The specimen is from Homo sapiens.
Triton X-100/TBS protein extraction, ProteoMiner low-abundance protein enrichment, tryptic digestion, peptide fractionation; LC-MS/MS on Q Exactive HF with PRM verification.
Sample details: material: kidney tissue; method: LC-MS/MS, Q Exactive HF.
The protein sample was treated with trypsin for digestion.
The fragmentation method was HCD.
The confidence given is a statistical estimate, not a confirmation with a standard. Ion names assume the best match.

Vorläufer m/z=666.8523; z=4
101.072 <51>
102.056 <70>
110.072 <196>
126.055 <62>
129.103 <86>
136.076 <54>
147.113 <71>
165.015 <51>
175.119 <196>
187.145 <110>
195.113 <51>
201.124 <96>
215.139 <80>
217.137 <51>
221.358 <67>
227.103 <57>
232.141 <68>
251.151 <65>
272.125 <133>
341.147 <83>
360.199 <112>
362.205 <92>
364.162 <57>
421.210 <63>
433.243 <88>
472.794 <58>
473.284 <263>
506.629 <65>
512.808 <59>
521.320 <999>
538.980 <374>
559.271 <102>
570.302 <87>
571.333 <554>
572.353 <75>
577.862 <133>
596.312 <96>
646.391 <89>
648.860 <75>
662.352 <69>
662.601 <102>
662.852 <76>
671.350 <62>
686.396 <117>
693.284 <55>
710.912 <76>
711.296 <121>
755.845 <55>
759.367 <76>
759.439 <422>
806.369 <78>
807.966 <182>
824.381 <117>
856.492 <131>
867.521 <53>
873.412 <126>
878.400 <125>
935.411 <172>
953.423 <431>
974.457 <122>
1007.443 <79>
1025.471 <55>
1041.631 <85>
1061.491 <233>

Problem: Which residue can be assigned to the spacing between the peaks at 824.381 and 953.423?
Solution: The residue matching the gap of 129.042 is glutamate (E), residue mass 129.043.

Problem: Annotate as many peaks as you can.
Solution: 521.320: y9 2+; 571.333: y15 3+; 953.423: b8; 759.439: y13 2+; 538.980: y14 3+; 175.119: y1; 110.072: imm H; 807.966: y14 2+; 935.411: b8-H2O; 577.862: y10 2+; 856.492: y15 2+; 711.296: b6; 824.381: b7; 662.601: prec-NH3 4+; 201.124: internal LS; 646.391: y11 2+; 1041.631: y9; 215.139: a2; 806.369: b7-H2O; 662.852: prec-NH3 4+ M+1; 710.912: y12 2+; 102.056: a1; 662.352: prec-H2O 4+; 506.629: y13 3+; 251.151: internal HI; 421.210: internal EPPP; 671.350: internal PPPEHI; 512.808: y9-NH3 2+; 472.794: y8 2+; 227.103: internal EP; 364.162: internal PEH; 755.845: b13 2+; 693.284: b6-H2O; 195.113: internal PP

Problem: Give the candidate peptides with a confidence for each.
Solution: ELSHEDLEPPPEHIPPPPRPPKR (0.99)

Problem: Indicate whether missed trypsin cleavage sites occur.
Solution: 1 (after K22).